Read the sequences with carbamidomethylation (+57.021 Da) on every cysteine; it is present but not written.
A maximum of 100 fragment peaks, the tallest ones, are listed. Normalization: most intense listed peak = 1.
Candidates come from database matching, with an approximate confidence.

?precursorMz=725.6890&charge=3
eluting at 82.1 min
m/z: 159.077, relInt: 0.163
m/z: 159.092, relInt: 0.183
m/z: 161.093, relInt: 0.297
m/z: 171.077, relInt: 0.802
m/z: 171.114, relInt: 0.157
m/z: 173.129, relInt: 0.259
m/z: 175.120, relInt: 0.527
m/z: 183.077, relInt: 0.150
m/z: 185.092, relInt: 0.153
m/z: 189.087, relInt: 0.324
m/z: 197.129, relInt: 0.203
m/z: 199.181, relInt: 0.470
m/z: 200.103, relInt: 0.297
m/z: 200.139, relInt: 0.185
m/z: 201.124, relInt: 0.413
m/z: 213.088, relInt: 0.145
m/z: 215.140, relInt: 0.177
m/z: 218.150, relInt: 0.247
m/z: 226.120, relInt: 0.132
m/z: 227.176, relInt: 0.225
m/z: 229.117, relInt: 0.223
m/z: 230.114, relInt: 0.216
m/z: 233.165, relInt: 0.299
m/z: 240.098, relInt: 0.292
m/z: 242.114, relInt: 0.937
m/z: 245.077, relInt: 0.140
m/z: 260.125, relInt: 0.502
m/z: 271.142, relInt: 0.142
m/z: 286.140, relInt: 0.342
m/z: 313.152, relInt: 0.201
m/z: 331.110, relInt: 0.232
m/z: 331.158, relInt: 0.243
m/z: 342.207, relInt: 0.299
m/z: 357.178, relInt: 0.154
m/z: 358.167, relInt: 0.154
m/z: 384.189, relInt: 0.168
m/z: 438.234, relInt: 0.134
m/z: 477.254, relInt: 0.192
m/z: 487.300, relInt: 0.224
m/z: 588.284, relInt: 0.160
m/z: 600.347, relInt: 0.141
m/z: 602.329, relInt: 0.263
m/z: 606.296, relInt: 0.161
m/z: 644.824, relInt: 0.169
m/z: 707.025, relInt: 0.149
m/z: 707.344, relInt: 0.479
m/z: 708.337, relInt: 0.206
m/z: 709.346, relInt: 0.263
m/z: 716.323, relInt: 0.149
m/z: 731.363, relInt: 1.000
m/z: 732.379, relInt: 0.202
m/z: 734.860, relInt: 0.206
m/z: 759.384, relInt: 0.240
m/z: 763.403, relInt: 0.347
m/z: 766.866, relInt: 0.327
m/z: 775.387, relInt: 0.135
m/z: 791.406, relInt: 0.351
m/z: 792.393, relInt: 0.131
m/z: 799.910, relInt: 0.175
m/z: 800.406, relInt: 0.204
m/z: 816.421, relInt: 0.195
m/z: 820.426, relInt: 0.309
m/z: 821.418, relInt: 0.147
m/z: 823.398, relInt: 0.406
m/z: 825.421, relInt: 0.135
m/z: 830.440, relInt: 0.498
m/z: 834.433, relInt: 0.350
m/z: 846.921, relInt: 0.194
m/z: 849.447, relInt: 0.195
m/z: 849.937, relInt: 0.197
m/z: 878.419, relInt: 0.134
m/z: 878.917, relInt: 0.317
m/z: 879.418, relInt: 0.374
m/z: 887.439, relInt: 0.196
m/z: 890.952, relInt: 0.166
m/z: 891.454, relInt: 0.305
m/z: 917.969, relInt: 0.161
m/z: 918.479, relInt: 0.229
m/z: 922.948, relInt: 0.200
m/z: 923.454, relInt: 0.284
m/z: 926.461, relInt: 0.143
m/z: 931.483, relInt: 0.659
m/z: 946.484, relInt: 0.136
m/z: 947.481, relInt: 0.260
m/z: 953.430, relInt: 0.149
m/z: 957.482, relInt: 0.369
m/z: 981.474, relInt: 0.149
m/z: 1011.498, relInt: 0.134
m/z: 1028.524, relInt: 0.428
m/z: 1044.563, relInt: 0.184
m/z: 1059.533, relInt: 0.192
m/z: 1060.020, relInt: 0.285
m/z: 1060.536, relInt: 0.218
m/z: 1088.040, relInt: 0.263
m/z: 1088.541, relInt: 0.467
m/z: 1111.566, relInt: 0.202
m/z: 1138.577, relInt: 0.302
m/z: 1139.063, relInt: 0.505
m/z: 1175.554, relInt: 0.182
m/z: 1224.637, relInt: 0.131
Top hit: TSAAAQLDELM[Oxidation]AHLTEMQAK (99%)
Modifications: oxidation on M11
Precursor error: +4.8 ppm
Backbone bonds with an ion: 16 of 19
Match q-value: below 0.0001
Protein: Leupaxin (LPXN, O60711)
Location: 87-106
Species: Homo sapiens
Labelled peaks: 218.150 = y2+, 477.254 = y4+, 606.296 = y5+, 707.344 = y6+, 820.426 = y7+, 957.482 = y8+, 1028.524 = y9+, 1175.554 = y10+, 588.284 = y10++, 644.824 = y11++, 709.346 = y12++, 766.866 = y13++, 823.398 = y14++, 887.439 = y15++, 922.948 = y16++, 189.087 = b2+, 260.125 = b3+, 331.158 = b4+, 734.860 = b14++, 200.139 = y2-H2O+, 201.124 = y2-NH3+, 1011.498 = y9-NH3+, 1111.566 = y10-CH4SO+, 1224.637 = y11-CH4SO+, 791.406 = y14-CH4SO++, 878.419 = y15-H2O++, 878.917 = y15-NH3++, 890.952 = y16-CH4SO++, 171.077 = b2-H2O+, 242.114 = b3-H2O+, 313.152 = b4-H2O+, 384.189 = b5-H2O+, 161.093 = a2+, 230.114 = internal-SAA, 271.142 = internal-AAQ, 357.178 = internal-QLD, 879.418 = y15-NH3++ M+1, 891.454 = y16-CH4SO++ M+1, 923.454 = y16++ M+1
Further peaks fit a co-eluting peptide: WNTDNTLGTEITVEDQLAR/3 at m/z 726.02, with 175.120 = y1+, 487.300 = y4+, 602.329 = y5+, 830.440 = y7+, 931.483 = y8+

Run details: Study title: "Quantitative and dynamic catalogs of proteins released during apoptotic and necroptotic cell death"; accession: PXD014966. The analysed material came from Homo sapiens. Conditions of this sample: time: 7 h; method: label-free. Peptides were generated by digestion with trypsin. Dissociation method: HCD.